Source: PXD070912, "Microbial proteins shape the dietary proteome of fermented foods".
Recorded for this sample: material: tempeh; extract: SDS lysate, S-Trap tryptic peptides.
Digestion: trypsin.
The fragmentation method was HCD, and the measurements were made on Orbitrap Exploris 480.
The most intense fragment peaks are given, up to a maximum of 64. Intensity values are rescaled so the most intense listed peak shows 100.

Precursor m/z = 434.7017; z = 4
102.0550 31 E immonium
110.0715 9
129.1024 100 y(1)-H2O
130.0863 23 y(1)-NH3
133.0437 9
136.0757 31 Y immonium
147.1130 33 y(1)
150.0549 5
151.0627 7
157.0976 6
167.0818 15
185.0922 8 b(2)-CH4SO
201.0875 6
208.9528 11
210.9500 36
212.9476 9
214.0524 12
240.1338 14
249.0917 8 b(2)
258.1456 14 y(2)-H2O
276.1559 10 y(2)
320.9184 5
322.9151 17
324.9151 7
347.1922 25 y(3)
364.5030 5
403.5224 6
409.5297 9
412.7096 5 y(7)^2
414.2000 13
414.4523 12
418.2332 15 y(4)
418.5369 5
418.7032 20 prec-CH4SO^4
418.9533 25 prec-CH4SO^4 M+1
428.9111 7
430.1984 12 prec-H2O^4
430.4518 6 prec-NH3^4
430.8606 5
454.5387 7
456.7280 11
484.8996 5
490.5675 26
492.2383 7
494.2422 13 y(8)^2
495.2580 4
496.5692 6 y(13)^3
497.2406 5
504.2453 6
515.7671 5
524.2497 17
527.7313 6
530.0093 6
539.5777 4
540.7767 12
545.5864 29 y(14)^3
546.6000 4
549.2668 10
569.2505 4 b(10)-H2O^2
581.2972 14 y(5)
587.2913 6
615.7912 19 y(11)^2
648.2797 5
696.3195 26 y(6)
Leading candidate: TM[+15.9949]EKGGEYKDYAAEK - 99%
Modified residues: oxidation on M2 | Precursor error: +0.4 ppm | Explained intensity: 56% | Cleavages seen: 11 of 14 | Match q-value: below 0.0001 | Precursor neutral mass: 1734.778 Da | Stretches of unproven order: E3-K4, G5-E7